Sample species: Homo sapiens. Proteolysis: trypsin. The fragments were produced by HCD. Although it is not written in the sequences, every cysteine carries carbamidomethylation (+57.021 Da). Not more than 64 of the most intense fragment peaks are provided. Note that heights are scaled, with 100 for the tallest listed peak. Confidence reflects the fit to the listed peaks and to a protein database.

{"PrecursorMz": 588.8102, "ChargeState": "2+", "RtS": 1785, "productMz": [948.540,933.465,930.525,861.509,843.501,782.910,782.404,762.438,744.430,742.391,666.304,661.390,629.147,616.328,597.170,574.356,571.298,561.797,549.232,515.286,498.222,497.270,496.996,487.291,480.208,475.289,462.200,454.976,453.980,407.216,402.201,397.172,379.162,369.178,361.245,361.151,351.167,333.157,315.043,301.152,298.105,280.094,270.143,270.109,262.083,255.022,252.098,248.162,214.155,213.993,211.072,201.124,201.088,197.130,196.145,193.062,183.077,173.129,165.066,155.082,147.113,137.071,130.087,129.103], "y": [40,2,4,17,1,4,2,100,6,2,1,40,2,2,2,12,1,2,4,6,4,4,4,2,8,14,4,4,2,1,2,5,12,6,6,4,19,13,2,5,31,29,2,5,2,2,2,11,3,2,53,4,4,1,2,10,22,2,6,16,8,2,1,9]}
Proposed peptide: (+42.01)-EGSVTSVNLTK - secure
Precursor mass error: +2.1 ppm
Intensity explained: 63%
Protein match: Aminoacylase-1 (ACY1, Q03154)
Residues: 245-255
Precursor neutral mass: 1175.606 Da
Peak assignments: 147.11 y1, 248.16 y2, 361.25 y3, 475.29 y4, 574.36 y5, 661.39 y6, 762.44 y7, 861.51 y8, 948.54 y9, 129.10 y1-H2O, 130.09 y1-NH3, 744.43 y7-H2O, 843.50 y8-H2O, 930.53 y9-H2O, 211.07 b2-H2O, 298.11 b3-H2O, 397.17 b4-H2O, 498.22 b5-H2O, 201.09 a2, 173.13 int VT-CO, 201.12 int VT, 301.15 int SVN, 402.20 int TSVN